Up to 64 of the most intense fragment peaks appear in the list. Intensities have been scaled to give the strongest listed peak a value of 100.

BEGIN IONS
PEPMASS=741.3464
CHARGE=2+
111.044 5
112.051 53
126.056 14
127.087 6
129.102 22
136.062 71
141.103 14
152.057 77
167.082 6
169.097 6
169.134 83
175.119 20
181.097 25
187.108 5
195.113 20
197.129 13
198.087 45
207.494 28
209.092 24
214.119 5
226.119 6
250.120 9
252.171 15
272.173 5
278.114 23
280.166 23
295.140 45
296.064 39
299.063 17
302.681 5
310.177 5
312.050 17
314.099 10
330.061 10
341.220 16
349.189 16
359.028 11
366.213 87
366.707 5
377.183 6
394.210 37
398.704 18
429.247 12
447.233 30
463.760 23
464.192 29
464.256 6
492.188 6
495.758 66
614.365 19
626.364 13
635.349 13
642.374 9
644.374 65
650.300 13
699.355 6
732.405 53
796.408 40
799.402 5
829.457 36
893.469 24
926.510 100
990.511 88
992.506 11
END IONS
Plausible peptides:
  NT[Phospho]PVPPPPM[Oxidation]GGPPK - 99%
Mass error: -0.2 ppm
Cleavages seen: 6 of 13
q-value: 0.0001
From protein: Golgi reassembly stacking protein (NCU09217, Q1K6C8)
Residues: 345-358
Species: Neurospora crassa
Measured neutral mass: 1480.678 Da
Order not shown by the fragments: N1-T2, P3-V4, P8-G11, P12-K14
Peak labels: 129.102 is y1-H2O; 198.087 is b2-H3PO4; 295.140 is b3-H3PO4; 296.064 is b2; 341.220 is y3; 366.707 is y8-CH4SO²⁺; 394.210 is b4-H3PO4; 398.704 is y8²⁺; 447.233 is y9²⁺; 463.760 is y10-CH4SO²⁺; 464.192 is a4; 492.188 is b4; 495.758 is y10²⁺; 635.349 is y13-H3PO4²⁺; 699.355 is y7; 732.405 is y8-CH4SO; 796.408 is y8; 829.457 is y9-CH4SO; 893.469 is y9; 926.510 is y10-CH4SO; 990.511 is y10

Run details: The sample was obtained from Neurospora crassa. Protein cleavage by trypsin. MS/MS acquired on Q Exactive.